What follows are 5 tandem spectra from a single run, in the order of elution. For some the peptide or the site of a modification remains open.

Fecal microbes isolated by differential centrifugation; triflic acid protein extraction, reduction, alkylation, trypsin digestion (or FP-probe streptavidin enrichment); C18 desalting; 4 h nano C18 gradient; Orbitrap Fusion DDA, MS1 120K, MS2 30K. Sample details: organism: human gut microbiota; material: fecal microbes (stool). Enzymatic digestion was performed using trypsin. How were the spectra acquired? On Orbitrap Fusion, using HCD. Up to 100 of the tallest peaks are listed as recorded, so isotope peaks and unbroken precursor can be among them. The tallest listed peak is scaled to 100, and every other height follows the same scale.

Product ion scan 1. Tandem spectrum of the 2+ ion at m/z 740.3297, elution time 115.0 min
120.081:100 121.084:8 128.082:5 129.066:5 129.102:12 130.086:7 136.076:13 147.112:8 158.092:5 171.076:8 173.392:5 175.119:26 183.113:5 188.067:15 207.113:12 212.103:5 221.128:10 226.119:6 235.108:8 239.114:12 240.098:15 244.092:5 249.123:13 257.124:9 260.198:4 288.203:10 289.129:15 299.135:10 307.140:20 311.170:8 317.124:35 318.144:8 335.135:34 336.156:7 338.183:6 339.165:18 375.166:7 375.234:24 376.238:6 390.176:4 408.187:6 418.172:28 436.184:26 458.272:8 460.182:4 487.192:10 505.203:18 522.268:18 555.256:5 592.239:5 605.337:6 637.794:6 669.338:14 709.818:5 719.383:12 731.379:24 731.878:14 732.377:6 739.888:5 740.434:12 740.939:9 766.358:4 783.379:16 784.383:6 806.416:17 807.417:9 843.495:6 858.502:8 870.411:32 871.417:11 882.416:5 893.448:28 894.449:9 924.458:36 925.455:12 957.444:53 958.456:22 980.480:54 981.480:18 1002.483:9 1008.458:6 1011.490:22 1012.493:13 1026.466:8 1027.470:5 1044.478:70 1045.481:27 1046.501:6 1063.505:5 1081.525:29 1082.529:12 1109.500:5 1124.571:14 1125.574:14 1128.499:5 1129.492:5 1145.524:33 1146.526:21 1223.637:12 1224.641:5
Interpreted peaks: 175.12 -> y1 +R, 288.20 -> y2 +I, 375.23 -> y3 +S, 522.27 -> y4 +M[Oxidation], 669.34 -> y5 +F, 783.38 -> y6 +N, 870.41 -> y7 +S, 957.44 -> y8 +S, 1044.48 -> y9 +S, 1145.52 -> y10 +T, 188.07 -> b2 +[Carbamyl]-GS, 335.14 -> b3 +F, 436.18 -> b4 +T, 158.09 -> y1-NH3, 458.27 -> y4-CH4SO, 605.34 -> y5-CH4SO, 719.38 -> y6-CH4SO, 766.36 -> y6-NH3, 806.42 -> y7-CH4SO, 893.45 -> y8-CH4SO, 980.48 -> y9-CH4SO, 1026.47 -> y9-H2O, 1081.53 -> y10-CH4SO, 1128.50 -> y10-NH3, 637.79 -> y11-H2O^2, 317.12 -> b3-H2O, 418.17 -> b4-H2O, 505.20 -> b5-H2O, 592.24 -> b6-H2O, 307.14 -> a3, 408.19 -> a4, 207.11 -> internal SF-CO, 221.13 -> internal FT-CO, 235.11 -> internal SF, 249.12 -> internal FT, 318.14 -> internal SFT-H2O, 336.16 -> internal SFT, 120.08 -> Imm-F, 121.08 -> Imm-F iso1, 376.24 -> y3 iso1, 784.38 -> y6 iso1, 807.42 -> y7-CH4SO iso1, 871.42 -> y7 iso1, 894.45 -> y8-CH4SO iso1, 958.46 -> y8 iso1, 981.48 -> y9-CH4SO iso1, 1027.47 -> y9-H2O iso1, 1045.48 -> y9 iso1, 1082.53 -> y10-CH4SO iso1, 1146.53 -> y10 iso1
Match: [Carbamyl]-GSFTSSSNFM[Oxidation]SIR 0.90
Explained intensity: 68%

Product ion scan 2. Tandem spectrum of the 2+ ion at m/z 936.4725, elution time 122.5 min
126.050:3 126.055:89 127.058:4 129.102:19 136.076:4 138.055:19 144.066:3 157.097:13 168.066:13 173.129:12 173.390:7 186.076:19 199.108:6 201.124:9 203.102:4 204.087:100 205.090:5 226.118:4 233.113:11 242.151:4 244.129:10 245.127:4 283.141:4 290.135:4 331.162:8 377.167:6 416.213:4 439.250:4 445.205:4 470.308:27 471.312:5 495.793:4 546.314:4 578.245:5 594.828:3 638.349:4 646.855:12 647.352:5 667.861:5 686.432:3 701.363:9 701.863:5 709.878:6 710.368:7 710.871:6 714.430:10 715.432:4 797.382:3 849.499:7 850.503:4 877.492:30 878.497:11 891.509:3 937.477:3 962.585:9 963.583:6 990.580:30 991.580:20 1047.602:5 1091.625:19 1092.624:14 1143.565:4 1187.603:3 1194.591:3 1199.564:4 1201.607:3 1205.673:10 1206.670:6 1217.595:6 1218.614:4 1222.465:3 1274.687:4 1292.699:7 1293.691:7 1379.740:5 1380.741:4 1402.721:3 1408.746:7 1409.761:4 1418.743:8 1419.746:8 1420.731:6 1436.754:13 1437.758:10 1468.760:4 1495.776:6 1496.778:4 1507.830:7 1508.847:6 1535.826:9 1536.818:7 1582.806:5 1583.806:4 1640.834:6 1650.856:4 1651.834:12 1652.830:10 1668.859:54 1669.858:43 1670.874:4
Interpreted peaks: 233.11 -> y2 +VD, 290.14 -> y3 +G, 201.12 -> b2 +TV, 470.31 -> b4 +IR, 714.43 -> b6 +PF, 877.49 -> b7 +Y, 439.25 -> b7^2, 990.58 -> b8 +L, 495.79 -> b8^2, 1091.63 -> b9 +T, 546.31 -> b9^2, 1205.67 -> b10 +N, 1292.70 -> b11 +S, 646.86 -> b11^2, 1582.81 -> b12 +S[HexNAc], 594.83 -> b10-NH3^2, 1274.69 -> b11-H2O, 173.13 -> a2, 686.43 -> a6, 849.50 -> a7, 962.59 -> a8, 416.21 -> internal LTNS, 136.08 -> Imm-Y, 471.31 -> b4 iso1, 647.35 -> b11^2 iso1, 715.43 -> b6 iso1, 850.50 -> a7 iso1, 878.50 -> b7 iso1, 963.58 -> a8 iso1, 991.58 -> b8 iso1, 1092.62 -> b9 iso1, 1206.67 -> b10 iso1, 1583.81 -> b12 iso1
Match: TVIRPFYLTNSS[HexNAc]GVD 0.60; else TVIRPFYLTN[HexNAc]SSGVD 0.20; else TVIRPFYLTNS[HexNAc]SGVD 0.05

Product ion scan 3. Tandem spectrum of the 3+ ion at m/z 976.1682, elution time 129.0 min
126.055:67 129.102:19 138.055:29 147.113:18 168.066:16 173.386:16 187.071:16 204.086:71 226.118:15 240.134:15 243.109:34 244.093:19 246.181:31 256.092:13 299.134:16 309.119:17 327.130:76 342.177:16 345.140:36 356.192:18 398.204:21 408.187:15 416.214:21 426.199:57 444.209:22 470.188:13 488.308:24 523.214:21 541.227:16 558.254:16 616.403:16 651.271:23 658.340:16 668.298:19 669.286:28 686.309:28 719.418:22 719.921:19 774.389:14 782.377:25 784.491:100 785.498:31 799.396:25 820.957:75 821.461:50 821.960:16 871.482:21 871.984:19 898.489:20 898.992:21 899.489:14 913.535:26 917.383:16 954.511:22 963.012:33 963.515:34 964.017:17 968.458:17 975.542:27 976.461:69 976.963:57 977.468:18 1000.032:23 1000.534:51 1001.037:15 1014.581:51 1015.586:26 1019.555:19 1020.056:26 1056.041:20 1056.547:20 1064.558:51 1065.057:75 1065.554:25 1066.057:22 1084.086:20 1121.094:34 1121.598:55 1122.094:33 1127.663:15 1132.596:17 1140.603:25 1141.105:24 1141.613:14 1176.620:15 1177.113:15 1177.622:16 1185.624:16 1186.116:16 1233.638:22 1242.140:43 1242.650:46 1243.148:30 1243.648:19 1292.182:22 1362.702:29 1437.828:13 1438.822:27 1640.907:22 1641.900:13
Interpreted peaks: 147.11 -> y1 +K, 246.18 -> y2 +V, 488.31 -> y4 +LE, 616.40 -> y5 +K, 784.49 -> y7 +PA, 913.54 -> y8 +E, 1014.58 -> y9 +T, 1127.66 -> y10 +L, 1640.91 -> y13 +PVN[HexNAc], 820.96 -> y13^2, 871.48 -> y14^2 +T, 1000.03 -> y17^2 +GEA, 1064.56 -> y18^2 +E, 1121.09 -> y19^2 +I, 1242.14 -> y21^2 +NQ, 187.07 -> b2 +AD, 244.09 -> b3 +G, 345.14 -> b4 +T, 444.21 -> b5 +V, 558.25 -> b6 +N, 686.31 -> b7 +Q, 799.40 -> b8 +I, 129.10 -> y1-H2O, 898.49 -> y15-NH3^2, 963.01 -> y16-NH3^2, 1056.04 -> y18-NH3^2, 1176.62 -> y20-NH3^2, 1233.64 -> y21-NH3^2, 327.13 -> b4-H2O, 426.20 -> b5-H2O, 541.23 -> b6-NH3, 668.30 -> b7-H2O, 669.29 -> b7-NH3, 416.21 -> a5, 243.11 -> internal NQ, 342.18 -> internal VNQ, 356.19 -> internal NQI, 785.50 -> y7 iso1, 821.46 -> y13^2 iso1, 821.96 -> y13^2 iso2, 871.98 -> y14^2 iso1, 898.99 -> y15-NH3^2 iso1, 899.49 -> y15-NH3^2 iso2, 963.52 -> y16-NH3^2 iso1, 964.02 -> y16-NH3^2 iso2, 1000.53 -> y17^2 iso1, 1001.04 -> y17^2 iso2, 1015.59 -> y9 iso1, 1056.55 -> y18-NH3^2 iso1, 1065.06 -> y18^2 iso1, 1065.55 -> y18^2 iso2, 1066.06 -> y18^2 iso3, 1121.60 -> y19^2 iso1, 1122.09 -> y19^2 iso2, 1177.11 -> y20-NH3^2 iso1, 1177.62 -> y20-NH3^2 iso2, 1242.65 -> y21^2 iso1, 1243.15 -> y21^2 iso2, 1243.65 -> y21^2 iso3, 1641.90 -> y13 iso1
Match: ADGTVNQIEGEATPVN[HexNAc]LTEPAKLEVK 0.90
Explained intensity: 65%

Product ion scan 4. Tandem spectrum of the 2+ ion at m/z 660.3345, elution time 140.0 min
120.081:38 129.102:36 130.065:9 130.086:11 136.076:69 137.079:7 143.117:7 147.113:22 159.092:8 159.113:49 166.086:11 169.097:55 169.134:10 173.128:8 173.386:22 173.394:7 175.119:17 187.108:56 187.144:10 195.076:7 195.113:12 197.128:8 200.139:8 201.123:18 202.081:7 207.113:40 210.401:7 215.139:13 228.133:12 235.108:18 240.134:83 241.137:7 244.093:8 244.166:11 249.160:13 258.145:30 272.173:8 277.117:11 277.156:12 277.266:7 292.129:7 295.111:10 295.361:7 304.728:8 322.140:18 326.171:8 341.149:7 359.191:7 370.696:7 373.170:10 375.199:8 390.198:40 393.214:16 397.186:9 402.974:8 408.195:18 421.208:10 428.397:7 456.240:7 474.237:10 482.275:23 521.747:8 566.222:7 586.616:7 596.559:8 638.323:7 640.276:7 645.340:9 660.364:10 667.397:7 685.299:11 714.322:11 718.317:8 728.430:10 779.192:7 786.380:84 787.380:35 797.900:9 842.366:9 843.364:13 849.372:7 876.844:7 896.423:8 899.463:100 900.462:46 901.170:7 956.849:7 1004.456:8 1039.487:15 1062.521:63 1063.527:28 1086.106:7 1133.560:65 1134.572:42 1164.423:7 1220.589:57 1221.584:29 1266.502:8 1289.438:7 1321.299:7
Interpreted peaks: 147.11 -> y1 +K, 390.20 -> y3 +NE, 786.38 -> y6 +D[Dehydrated]WI, 899.46 -> y7 +I, 1062.52 -> y8 +Y, 1133.56 -> y9 +A, 1220.59 -> y10 +S, 187.11 -> b2 +VS, 258.15 -> b3 +A, 421.21 -> b4 +Y, 129.10 -> y1-H2O, 130.09 -> y1-NH3, 373.17 -> y3-NH3, 169.10 -> b2-H2O, 240.13 -> b3-H2O, 159.11 -> a2, 393.21 -> a4, 200.14 -> internal IN-CO, 207.11 -> internal AY-CO, 228.13 -> internal IN, 235.11 -> internal AY, 244.09 -> internal NE, 249.16 -> internal YI-CO, 277.16 -> internal YI, 322.14 -> internal SAY, 397.19 -> internal ID[Dehydrated]W, 136.08 -> Imm-Y, 159.09 -> Imm-W, 137.08 -> Imm-Y iso1, 241.14 -> b3-H2O iso1, 787.38 -> y6 iso1, 900.46 -> y7 iso1, 1063.53 -> y8 iso1, 1134.57 -> y9 iso1, 1221.58 -> y10 iso1
Match: VSAYID[Dehydrated]WINEK 0.90
Explained intensity: 66%

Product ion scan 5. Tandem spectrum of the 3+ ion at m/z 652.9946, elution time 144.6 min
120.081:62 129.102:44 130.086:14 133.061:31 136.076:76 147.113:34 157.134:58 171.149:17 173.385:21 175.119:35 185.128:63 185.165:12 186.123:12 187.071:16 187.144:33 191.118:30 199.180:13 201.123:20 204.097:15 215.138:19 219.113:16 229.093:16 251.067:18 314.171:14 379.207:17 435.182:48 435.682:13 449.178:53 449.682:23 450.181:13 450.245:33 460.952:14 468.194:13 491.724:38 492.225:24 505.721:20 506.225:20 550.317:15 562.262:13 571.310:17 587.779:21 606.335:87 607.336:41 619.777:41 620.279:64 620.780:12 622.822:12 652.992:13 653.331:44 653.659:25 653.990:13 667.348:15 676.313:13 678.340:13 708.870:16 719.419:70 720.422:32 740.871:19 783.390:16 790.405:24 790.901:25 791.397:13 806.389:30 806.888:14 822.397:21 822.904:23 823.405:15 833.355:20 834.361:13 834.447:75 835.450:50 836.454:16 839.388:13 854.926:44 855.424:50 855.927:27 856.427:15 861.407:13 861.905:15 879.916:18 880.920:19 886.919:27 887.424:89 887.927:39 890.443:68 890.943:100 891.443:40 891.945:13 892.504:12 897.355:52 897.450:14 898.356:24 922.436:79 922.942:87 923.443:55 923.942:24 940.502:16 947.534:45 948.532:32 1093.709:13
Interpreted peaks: nothing assigned
Match: unknown